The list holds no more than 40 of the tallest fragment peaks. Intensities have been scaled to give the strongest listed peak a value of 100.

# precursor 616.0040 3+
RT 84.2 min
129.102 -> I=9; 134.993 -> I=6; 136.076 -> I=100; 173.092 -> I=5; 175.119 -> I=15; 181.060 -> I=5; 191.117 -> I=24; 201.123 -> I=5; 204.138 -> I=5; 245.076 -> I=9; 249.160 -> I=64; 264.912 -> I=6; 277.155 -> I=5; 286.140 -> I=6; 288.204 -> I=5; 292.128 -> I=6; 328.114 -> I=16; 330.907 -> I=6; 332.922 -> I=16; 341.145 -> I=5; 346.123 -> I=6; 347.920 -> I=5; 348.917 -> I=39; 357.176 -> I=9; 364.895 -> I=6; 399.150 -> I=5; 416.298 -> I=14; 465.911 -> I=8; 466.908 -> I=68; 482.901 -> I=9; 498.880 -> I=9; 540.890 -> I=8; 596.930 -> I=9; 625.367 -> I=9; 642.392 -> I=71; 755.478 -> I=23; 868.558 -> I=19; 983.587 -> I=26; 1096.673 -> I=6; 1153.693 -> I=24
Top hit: YIDETAGLDILPEKLR [high, 99%]
Modified residues: none
Elemental formula: C83H136N20O27
Calculated mass: 1844.9884 Da
Error: +1.0 ppm
Bonds covered: 10 of 15
Protein match: Probable cell division protein WhiA (whiA, A0A0B6AKU9)
Residues: 247-262
Precursor neutral mass: 1844.990 Da
Stretches of unproven order: Y1-I2, D3-A6, P12-E13
Annotated peaks: imm. Y 136.076, y5 642.392, a2 249.160, y8 983.587, y10 1153.693, y6 755.478, y7 868.558, internal DET-H2O 328.114, y1 175.119, y3 416.298, internal AGLD 357.176, y5-NH3 625.367, internal DE 245.076, y9 1096.673, internal DET 346.123, internal GLD 286.140, b2 277.155, internal TA 173.092, y2 288.204

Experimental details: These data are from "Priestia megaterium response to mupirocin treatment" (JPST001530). The material is from Priestia megaterium NBRC 15308 = ATCC 14581. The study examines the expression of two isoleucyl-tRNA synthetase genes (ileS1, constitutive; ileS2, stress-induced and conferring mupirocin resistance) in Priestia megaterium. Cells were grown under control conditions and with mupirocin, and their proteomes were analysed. The sample: strain: NBRC 15308 (ATCC 14581). Proteolytic enzyme: trypsin. MS instrument: Q Exactive.